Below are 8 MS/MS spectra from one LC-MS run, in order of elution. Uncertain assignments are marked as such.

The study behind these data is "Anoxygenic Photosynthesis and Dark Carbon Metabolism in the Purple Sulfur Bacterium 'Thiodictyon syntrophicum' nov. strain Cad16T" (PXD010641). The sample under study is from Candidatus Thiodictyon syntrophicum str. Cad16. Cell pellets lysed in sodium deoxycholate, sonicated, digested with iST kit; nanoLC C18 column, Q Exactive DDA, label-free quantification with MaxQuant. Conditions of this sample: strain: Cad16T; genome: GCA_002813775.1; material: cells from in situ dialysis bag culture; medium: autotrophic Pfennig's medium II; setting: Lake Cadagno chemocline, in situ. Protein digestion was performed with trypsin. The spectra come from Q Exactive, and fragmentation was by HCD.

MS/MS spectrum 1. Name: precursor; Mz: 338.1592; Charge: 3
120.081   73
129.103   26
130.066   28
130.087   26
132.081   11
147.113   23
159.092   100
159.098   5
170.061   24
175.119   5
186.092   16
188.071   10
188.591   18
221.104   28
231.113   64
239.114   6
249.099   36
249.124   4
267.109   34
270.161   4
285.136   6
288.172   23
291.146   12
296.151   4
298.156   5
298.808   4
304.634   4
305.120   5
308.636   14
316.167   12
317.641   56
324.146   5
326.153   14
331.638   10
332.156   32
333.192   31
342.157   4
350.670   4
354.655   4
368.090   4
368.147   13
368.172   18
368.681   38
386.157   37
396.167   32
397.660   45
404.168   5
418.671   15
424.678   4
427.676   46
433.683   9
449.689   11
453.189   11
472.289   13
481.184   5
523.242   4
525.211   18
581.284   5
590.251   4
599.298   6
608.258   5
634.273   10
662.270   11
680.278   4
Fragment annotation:
* 147.113 = y1
* 333.192 = y2
* 599.298 = y4
* 368.681 = y5^2
* 680.278 = b5
* 433.683 = b6^2
* 129.103 = y1-H2O
* 130.087 = y1-NH3
* 316.167 = y2-NH3
* 581.284 = y4-H2O
* 291.146 = y4-H2O^2
* 396.167 = b3-H2O
* 525.211 = b4-H2O
* 662.270 = b5-H2O
* 331.638 = b5-H2O^2
* 424.678 = b6-H2O^2
* 249.124 = a2
* 332.156 = prec-H2O^3
* 386.157 = internal HEH-H2O
* 404.168 = internal HEH
* 453.189 = internal EHW
* 590.251 = internal HEHW
* 120.081 = immonium F
* 159.092 = immonium W
Likeliest peptide: EFHEHWK, probability 0.95

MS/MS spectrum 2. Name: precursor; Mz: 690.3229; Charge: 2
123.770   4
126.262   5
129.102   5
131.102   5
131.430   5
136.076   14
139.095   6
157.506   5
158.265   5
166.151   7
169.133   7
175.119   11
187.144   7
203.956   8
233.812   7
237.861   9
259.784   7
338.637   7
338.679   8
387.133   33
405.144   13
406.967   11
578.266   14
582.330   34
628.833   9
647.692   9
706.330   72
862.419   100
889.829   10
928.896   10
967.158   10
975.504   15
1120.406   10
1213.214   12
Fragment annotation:
* 175.119 = y1
* 578.266 = y5
* 706.330 = y7
* 862.419 = y9
* 975.504 = y10
* 405.144 = b4
* 387.133 = b4-H2O
Likeliest peptide: DGMTIGVGAGQMSR, probability 0.90

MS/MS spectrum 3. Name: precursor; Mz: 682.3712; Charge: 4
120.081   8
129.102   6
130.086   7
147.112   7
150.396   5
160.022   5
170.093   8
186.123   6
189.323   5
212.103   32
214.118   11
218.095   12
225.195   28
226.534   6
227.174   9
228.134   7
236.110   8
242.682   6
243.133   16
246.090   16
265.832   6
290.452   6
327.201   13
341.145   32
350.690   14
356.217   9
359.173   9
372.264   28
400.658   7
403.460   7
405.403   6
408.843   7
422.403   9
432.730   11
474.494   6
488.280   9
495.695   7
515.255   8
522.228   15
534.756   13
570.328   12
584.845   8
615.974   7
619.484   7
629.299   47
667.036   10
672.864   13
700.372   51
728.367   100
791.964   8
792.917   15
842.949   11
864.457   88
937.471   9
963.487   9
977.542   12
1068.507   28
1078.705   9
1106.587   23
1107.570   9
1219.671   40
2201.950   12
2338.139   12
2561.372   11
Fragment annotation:
* 147.112 = y1
* 864.457 = y8
* 432.730 = y8^2
* 977.542 = y9
* 1106.587 = y10
* 1219.671 = y11
* 667.036 = y18^3
* 515.255 = b5
* 629.299 = b6
* 728.367 = b7
* 1068.507 = b10
* 534.756 = b10^2
* 129.102 = y1-H2O
* 130.086 = y1-NH3
* 700.372 = a7
* 186.123 = internal NV-CO
* 212.103 = internal PN
* 214.118 = internal NV
* 227.174 = internal II
* 228.134 = internal IN
* 243.133 = internal EI
* 327.201 = internal INV
* 341.145 = internal PNE
* 356.217 = internal IIE
* 522.228 = internal PSHAE
Likeliest peptide: VSRGDNVPNEINVIIEIPSHAEPVK, probability 0.90

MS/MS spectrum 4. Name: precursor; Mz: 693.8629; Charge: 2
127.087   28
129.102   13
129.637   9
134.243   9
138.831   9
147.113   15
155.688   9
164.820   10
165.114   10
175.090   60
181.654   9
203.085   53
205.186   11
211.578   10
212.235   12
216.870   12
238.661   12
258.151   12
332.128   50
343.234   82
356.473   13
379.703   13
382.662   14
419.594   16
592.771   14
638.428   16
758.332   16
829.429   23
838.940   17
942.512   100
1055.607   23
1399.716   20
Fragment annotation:
* 147.113 = y1
* 343.234 = y3
* 829.429 = y7
* 942.512 = y8
* 1055.607 = y9
* 203.085 = b2
* 332.128 = b3
* 129.102 = y1-H2O
* 175.090 = a2
Likeliest peptide: AMEIIDELEPVK, probability 0.99

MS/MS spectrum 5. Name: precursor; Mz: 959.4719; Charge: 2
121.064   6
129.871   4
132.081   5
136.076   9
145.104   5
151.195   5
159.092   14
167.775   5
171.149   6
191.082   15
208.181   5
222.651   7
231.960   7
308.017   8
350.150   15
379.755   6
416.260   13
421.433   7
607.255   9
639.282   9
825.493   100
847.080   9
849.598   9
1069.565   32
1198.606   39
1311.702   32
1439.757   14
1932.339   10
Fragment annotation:
* 416.260 = y4
* 825.493 = y8
* 1069.565 = y10
* 1198.606 = y11
* 1311.702 = y12
* 1439.757 = y14
* 350.150 = b2
* 607.255 = b5
* 136.076 = immonium Y
* 159.092 = immonium W
Likeliest peptide: YWEGALEEDPALQAAVR, probability 0.90

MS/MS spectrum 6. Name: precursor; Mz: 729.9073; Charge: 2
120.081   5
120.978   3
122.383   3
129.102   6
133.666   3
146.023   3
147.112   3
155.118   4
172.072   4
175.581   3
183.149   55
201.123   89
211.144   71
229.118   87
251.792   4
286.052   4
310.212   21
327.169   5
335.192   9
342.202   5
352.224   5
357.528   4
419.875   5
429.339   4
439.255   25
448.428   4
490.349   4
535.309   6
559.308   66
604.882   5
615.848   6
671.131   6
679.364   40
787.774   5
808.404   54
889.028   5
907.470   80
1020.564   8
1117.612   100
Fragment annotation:
* 147.112 = y1
* 335.192 = y3
* 535.309 = y5
* 679.364 = y7
* 808.404 = y8
* 907.470 = y9
* 1020.564 = y10
* 1117.612 = y11
* 559.308 = y11^2
* 615.848 = y12^2
* 229.118 = b2
* 342.202 = b3
* 439.255 = b4
* 129.102 = y1-H2O
* 201.123 = a2
* 183.149 = internal LP-CO
* 211.144 = internal LP
* 310.212 = internal PLV
Likeliest peptide: DLLPLVEGSTVSTK, probability 0.99

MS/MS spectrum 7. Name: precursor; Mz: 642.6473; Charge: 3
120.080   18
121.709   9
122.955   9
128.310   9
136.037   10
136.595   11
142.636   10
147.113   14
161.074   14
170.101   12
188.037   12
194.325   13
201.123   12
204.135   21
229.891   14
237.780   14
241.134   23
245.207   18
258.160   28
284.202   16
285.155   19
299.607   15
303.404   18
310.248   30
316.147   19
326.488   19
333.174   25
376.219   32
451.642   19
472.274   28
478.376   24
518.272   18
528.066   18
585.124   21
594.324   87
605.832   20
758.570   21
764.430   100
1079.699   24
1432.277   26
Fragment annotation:
* 147.113 = y1
* 204.135 = y2
* 376.219 = y4
* 594.324 = y6
* 764.430 = y8
* 258.160 = a2
* 285.155 = internal NGI
* 120.080 = immonium F
Likeliest peptide: WVENGIGM[Oxidation]AGMGIAFATGK, probability 0.55; WVENGIGMAGM[Oxidation]GIAFATGK, probability 0.35
Same sequence; the site is what is uncertain.

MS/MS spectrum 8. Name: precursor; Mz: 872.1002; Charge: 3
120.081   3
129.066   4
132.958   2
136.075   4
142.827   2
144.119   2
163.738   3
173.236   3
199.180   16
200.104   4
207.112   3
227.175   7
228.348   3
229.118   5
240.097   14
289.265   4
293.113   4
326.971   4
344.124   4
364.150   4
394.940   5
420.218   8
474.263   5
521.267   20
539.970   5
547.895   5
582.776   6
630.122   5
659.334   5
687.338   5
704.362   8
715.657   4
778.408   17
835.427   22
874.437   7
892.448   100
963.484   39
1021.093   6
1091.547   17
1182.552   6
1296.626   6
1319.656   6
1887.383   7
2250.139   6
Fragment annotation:
* 420.218 = y4
* 521.267 = y5
* 778.408 = y8
* 835.427 = y9
* 892.448 = y10
* 963.484 = y11
* 1091.547 = y12
* 1319.656 = y14
* 227.175 = b2
* 704.362 = b6
* 1182.552 = b10
* 874.437 = y10-H2O
* 687.338 = b6-NH3
* 199.180 = a2
* 129.066 = internal AG
* 200.104 = internal QA
* 229.118 = internal VE
* 293.113 = internal YE
* 364.150 = internal YEA
* 120.081 = immonium F
* 136.075 = immonium Y
Likeliest peptide: LLYEANPM[Oxidation]SFIVEQAGGGSITGTSR, probability 0.90